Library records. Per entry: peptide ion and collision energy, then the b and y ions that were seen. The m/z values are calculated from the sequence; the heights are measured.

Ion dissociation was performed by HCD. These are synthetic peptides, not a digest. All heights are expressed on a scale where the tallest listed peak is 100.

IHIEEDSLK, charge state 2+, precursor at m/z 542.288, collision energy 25
147.11 7 y1
251.15 76 b2
260.20 1 y2
347.23 10 y3
364.23 16 b3
412.69 1 b7²⁺
462.26 3 y4
485.75 100 y8²⁺
493.28 3 b4
591.30 4 y5
622.32 2 b5
720.34 23 y6
737.35 6 b6
824.38 3 b7
833.43 97 y7
937.46 4 b8
970.48 2 y8

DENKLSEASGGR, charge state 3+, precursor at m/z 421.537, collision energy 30
175.12 10 y1
188.60 11 y4²⁺
232.14 6 y2
245.08 21 b2
289.16 51 y3
359.12 6 b3
376.19 100 y4
447.23 65 y5
452.75 8 y9²⁺
487.21 7 b4
509.77 5 y10²⁺
576.27 17 y6
600.30 11 b5
663.31 35 y7
687.33 8 b6
776.39 21 y8
816.37 11 b7

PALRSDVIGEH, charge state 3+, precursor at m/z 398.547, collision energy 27
156.08 61 y1
169.10 7 b2
219.64 1 b4²⁺
228.12 2 y4²⁺
263.16 1 b5²⁺
277.65 1 y5²⁺
282.18 1 b3
285.12 3 y2
320.67 31 b6²⁺
342.14 21 y3
370.21 7 b7²⁺
426.75 2 b8²⁺
438.28 1 b4
455.22 10 y4
456.73 3 y8²⁺
513.27 39 y9²⁺
519.78 2 b10²⁺
548.79 100 y10²⁺
554.29 6 y5
640.34 8 b6
669.32 1 y6
739.41 13 b7
852.49 1 b8
909.52 5 b9

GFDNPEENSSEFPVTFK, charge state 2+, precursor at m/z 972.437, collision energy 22
147.11 12 y1
205.10 10 b2
294.18 17 y2
320.12 9 b3
395.23 38 y3
434.17 26 b4
591.35 78 y5
738.42 37 y6
755.86 100 y13²⁺
789.30 13 b7
812.88 40 y14²⁺
867.46 13 y7
870.39 8 y15²⁺
1041.53 33 y9
1155.57 44 y10
1206.45 22 b11
1284.61 27 y11
1353.52 34 b12
1413.65 15 y12
1510.71 70 y13
1549.64 12 b14

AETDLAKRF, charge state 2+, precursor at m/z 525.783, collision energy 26
166.09 3 y1
201.09 41 b2
302.13 7 b3
317.71 4 y5²⁺
322.19 8 y2
375.22 8 y6²⁺
417.16 13 b4
425.74 100 y7²⁺
443.24 20 b8²⁺
450.28 13 y3
490.26 21 y8²⁺
521.32 33 y4
530.25 7 b5
601.28 4 b6
634.40 22 y5
729.38 1 b7
749.43 20 y6
850.48 49 y7
979.52 1 y8

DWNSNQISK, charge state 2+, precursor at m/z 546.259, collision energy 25
147.11 11 y1
234.14 22 y2
302.11 48 b2
347.23 7 y3
416.16 8 b3
475.29 4 y4
488.75 2 y8²⁺
503.19 3 b4
589.33 10 y5
676.36 38 y6
745.29 2 b6
790.41 100 y7
858.37 4 b7